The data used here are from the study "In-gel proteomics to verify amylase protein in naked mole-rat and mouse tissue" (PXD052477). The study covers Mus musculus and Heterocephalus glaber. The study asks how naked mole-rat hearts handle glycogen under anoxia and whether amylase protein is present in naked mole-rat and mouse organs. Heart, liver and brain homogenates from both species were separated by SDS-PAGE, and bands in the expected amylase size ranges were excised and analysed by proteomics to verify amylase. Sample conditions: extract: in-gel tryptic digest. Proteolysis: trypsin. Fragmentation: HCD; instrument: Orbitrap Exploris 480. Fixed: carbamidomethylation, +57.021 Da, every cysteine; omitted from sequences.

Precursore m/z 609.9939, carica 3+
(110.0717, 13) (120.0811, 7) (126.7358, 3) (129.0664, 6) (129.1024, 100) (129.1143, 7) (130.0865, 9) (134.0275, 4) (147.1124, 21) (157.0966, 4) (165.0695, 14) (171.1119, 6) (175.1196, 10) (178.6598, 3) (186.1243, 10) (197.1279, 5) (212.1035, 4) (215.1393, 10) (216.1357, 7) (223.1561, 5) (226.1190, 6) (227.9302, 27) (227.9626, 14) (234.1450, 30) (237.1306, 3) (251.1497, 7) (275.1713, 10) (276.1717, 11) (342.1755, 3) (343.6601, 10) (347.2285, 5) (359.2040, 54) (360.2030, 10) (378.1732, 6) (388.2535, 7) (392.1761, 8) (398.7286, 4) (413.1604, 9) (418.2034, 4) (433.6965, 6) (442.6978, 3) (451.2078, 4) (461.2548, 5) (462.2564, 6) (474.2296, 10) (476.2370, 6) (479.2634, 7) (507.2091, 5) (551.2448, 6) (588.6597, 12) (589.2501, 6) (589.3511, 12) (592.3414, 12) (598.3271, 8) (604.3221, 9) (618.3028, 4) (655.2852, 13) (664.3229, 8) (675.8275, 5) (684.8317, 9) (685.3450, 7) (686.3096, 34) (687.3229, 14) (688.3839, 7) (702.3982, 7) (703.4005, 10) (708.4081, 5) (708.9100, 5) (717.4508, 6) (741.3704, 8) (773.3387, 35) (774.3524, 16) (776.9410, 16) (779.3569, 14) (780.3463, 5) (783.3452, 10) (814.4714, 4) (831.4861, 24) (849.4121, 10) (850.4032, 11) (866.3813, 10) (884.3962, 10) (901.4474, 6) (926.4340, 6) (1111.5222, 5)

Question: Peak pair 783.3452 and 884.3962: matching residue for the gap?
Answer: The gap equals 101.0510 and corresponds to threonine (T), which has a residue mass of 101.0477.

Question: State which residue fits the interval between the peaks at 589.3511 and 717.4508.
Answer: Subtraction gives 128.0997, which matches the residue mass of lysine (K) (128.0950).

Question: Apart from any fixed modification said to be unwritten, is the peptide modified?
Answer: Yes. Modification list: oxidation on M1.

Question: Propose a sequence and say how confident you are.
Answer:
1. M(+15.99)QHLEQTLNKELISK	firm, 99%

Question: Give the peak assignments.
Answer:
immonium H 110.07
y1-H2O+ 129.10
y1-NH3+ 130.09
y1+ 147.11
b2-CH4SO+ 212.10
y2-H2O+ 216.14
y2+ 234.15
y3+ 347.23
b6++ 392.18
b3+ 413.16
b7-H2O++ 433.70
b7++ 442.70
prec-CH4SO+++ 588.66
y5+ 589.35
prec-NH3+++ 604.32
b5+ 655.29
b11-H2O++ 675.83
b11++ 684.83
y12++ 708.41
y12++ isotope 708.91
y6+ 717.45
b12++ 741.37
y13++ 776.94
b6+ 783.35
y7-NH3+ 814.47
y7+ 831.49
b7-H2O+ 866.38
b7+ 884.40
b9+ 1111.52
Looks chimeric with: SGKYDLDFKSPDDPSR, 3+, precursor 609.62. Ions: y1+ 175.12, y3+ 359.20, y4+ 474.23, b5+ 551.24, y6+ 686.31, y7+ 773.34, b7+ 779.36